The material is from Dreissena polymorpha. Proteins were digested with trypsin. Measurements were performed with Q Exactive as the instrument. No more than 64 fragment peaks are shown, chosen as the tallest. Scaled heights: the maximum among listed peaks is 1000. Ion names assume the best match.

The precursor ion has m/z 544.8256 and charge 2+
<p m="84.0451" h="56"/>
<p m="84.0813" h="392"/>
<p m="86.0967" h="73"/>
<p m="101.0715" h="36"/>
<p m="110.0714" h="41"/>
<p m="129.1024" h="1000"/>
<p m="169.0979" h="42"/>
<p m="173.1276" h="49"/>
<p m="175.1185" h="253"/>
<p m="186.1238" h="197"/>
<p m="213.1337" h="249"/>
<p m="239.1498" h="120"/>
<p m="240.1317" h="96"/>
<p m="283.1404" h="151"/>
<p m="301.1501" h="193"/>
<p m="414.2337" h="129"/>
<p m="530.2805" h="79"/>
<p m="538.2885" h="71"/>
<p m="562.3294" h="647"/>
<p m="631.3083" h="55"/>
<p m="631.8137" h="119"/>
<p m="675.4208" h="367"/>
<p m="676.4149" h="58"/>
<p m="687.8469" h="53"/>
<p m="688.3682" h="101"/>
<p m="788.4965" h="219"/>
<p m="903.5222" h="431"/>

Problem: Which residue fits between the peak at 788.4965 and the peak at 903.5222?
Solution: The residue mass of aspartate (D) is 115.0269, which matches the gap of 115.0257.

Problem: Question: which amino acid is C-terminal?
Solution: Arginine, written R.

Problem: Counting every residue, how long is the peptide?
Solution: The peptide is 10 residues long.

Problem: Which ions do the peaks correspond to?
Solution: 175.1185 y1; 562.3294 y5; 788.4965 y7; 903.5222 y8; 186.1238 b2; 301.1501 b3; 414.2337 b4; 169.0979 b2-NH3; 283.1404 b3-H2O; 84.0813 K-NH3 immonium; 86.0967 L/I immonium

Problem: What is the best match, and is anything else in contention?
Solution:
* GKDLIGTTKR 99%